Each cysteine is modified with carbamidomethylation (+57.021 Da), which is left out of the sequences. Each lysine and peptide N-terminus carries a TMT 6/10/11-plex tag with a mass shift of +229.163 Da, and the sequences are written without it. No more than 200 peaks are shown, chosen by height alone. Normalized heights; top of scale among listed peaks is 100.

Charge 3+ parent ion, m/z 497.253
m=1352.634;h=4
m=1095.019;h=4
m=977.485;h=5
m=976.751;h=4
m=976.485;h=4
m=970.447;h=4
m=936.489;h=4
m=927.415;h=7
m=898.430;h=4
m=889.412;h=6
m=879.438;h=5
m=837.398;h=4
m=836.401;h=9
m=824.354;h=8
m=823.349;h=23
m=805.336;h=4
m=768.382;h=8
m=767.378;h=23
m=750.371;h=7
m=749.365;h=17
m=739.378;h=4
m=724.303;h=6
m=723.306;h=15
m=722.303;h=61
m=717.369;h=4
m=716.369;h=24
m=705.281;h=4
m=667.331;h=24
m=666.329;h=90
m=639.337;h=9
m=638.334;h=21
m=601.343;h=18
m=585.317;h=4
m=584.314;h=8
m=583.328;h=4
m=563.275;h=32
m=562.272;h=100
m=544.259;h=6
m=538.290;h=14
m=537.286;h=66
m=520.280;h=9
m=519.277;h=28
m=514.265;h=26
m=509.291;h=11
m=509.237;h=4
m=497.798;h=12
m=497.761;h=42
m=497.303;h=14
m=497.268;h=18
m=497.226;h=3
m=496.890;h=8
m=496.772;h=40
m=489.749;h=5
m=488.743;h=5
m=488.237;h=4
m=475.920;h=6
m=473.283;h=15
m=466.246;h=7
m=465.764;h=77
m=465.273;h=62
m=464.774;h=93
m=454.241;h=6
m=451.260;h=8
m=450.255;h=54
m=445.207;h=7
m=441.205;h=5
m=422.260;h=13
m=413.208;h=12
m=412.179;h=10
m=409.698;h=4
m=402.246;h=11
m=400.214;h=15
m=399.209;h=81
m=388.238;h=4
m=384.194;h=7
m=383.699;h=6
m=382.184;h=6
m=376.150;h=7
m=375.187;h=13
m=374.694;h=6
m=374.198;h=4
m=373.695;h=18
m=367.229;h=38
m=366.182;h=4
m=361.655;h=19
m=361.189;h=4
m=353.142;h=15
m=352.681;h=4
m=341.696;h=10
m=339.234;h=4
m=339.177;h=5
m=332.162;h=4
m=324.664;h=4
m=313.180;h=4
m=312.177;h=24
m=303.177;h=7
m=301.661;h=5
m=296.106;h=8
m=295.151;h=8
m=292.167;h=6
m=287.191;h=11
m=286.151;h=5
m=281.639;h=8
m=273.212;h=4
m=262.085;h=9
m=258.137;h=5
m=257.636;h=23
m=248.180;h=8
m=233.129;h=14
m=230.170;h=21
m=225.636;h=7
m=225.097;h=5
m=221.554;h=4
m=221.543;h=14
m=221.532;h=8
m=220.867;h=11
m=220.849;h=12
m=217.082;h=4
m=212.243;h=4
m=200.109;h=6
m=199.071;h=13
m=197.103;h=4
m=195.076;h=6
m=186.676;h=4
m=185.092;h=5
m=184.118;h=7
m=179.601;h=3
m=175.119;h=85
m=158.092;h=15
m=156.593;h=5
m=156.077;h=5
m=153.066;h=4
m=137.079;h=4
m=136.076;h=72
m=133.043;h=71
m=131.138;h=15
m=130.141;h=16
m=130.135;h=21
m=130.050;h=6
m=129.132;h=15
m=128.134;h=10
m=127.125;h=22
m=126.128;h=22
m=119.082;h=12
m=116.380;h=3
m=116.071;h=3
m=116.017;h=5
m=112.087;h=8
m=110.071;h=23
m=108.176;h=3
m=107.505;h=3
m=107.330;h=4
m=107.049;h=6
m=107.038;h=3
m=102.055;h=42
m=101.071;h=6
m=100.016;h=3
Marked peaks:
mz,ion
101.07,Imm-Q
110.07,Imm-H
112.09,Imm-R-NH3
126.13,reporter
127.13,reporter
128.13,reporter
129.13,reporter
130.14,reporter
130.14,reporter
131.14,reporter
136.08,Imm-Y
137.08,Imm-Y+i
158.09,y1-NH3
175.12,y1
184.12,b1^2
230.17,whole tag
257.64,b2^2
258.14,b2^2+i
286.15,y2-NH3
303.18,y2
339.23,a1
367.23,b1
376.15,int(PYD)
402.25,y3
445.21,b5^2
473.28,y4
475.92,prec-CH4SO^3
488.74,y8^2
509.24,b6^2
514.27,b2
584.31,y5-NH3
585.32,y5-NH3+i
601.34,y5
716.37,y6
717.37,y6+i
879.44,y7
889.41,b5
976.49,y8
977.49,y8+i
Peptide call: HM(ox)PYDQAVQR (very strong)
Modified residues: oxidation on M2; Elemental formula: C61[13C]4H101N18[15N]O19S; Theoretical neutral mass: 1488.7346 Da; Bonds covered: 9 of 9; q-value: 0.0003; Residues whose order the peaks leave open: none
Probably co-isolated: GYSETCYSHR, 3+, precursor 496.90. Ions: y2 312.18, y3 399.21, b2 450.26, b3 537.29, y4 562.27, b4 666.33, y5 722.30, b5 767.38, y6 823.35

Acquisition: Biological source: Oceanidesulfovibrio marinus. Sample details: run type: fraction series; strain: CS1; material: cells. The digest was prepared with trypsin. Which instrument and fragmentation? Q Exactive Plus and HCD.